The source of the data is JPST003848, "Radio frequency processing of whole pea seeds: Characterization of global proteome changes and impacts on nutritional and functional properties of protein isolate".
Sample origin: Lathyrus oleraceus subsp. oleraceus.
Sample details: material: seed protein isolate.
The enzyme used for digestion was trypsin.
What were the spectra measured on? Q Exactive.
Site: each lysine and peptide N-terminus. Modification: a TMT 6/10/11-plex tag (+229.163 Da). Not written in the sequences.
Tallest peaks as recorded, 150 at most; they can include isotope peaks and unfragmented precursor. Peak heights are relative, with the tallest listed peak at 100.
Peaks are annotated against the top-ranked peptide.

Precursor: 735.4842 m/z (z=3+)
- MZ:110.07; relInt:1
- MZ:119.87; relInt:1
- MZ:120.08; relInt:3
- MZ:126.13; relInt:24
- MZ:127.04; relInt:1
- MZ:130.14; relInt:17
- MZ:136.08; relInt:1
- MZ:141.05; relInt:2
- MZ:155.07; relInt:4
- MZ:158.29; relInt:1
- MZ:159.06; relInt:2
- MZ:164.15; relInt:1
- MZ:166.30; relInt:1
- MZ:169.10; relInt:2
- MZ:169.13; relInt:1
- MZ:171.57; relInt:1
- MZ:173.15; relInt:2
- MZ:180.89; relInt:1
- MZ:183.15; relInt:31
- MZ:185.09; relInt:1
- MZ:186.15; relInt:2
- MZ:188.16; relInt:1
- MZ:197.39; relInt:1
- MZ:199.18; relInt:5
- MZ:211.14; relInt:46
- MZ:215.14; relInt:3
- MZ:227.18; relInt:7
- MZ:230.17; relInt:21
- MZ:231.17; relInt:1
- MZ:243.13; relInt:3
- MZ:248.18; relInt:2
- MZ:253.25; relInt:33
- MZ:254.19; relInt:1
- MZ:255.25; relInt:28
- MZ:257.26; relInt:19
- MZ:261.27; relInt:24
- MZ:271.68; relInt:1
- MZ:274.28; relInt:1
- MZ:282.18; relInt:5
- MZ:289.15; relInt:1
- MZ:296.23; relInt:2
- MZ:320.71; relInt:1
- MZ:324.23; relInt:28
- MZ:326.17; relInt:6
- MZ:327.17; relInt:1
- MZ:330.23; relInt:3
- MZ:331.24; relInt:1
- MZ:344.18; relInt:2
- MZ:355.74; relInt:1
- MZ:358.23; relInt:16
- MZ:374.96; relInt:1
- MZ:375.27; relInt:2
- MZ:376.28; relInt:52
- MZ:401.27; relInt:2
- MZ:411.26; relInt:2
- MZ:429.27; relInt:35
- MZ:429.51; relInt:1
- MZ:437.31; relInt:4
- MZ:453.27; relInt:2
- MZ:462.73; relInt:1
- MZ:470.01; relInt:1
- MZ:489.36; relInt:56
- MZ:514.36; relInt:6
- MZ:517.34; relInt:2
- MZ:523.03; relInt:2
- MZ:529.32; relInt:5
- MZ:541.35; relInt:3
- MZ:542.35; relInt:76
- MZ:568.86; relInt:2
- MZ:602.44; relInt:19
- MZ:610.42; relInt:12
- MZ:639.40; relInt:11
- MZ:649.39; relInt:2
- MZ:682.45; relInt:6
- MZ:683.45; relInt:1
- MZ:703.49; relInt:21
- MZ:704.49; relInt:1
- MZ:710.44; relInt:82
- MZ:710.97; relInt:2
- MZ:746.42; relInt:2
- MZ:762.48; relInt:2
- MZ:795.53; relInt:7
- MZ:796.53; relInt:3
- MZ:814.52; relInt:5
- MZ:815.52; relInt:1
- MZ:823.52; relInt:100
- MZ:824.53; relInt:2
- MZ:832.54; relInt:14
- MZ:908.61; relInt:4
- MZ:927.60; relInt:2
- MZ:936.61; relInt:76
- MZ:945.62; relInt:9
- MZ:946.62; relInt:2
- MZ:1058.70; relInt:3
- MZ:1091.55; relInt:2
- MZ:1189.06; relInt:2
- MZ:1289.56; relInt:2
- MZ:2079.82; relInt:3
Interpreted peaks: y1+ +K (376.28) | y2+ +L (489.36) | y3+ +L (602.44) | y4+ +T (703.49) | y5+ +E (832.54) | y6+ +L (945.62) | y7+ +L (1058.70) | b1+ +Q (358.23) | b2+ +A (429.27) | b3+ +L (542.35) | b4+ +P (639.40) | b5+ +A (710.44) | b6+ +L (823.52) | b7+ +I (936.61) | y5-H2O+ (814.52) | y6-H2O+ (927.60) | b2-H2O+ (411.26) | a1+ (330.23) | a2+ (401.27) | a3+ (514.36) | a5+ (682.45) | a6+ (795.53) | a7+ (908.61) | internal PA (169.10) | internal LP-CO (183.15) | internal LI-CO (199.18) | internal LP (211.14) | internal TL (215.14) | internal LI (227.18) | internal LE (243.13) | internal ALP (282.18) | internal LIP (324.23) | internal LET-H2O (326.17) | internal LET (344.18) | internal LIPL (437.31) | tag ion (230.17) | tag reporter (126.13) | tag reporter (130.14) | tag ion 13C (231.17) | internal LET-H2O 13C (327.17) | a1+ 13C (331.24) | a5+ 13C (683.45) | y4+ 13C (704.49) | a6+ 13C (796.53) | y5-H2O+ 13C (815.52) | b6+ 13C (824.53) | y6+ 13C (946.62)
Proposed peptide: QALPALIPLLLETLLK 0.99
PTMs: only the fixed ones; Theoretical neutral mass: 2203.4325 Da; Precursor mass error: -0.8 ppm; Matched intensity: 81%; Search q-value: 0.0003; Organism: Pisum sativum; Neutral mass: 2203.431 Da; Order taken from the database: P8-L9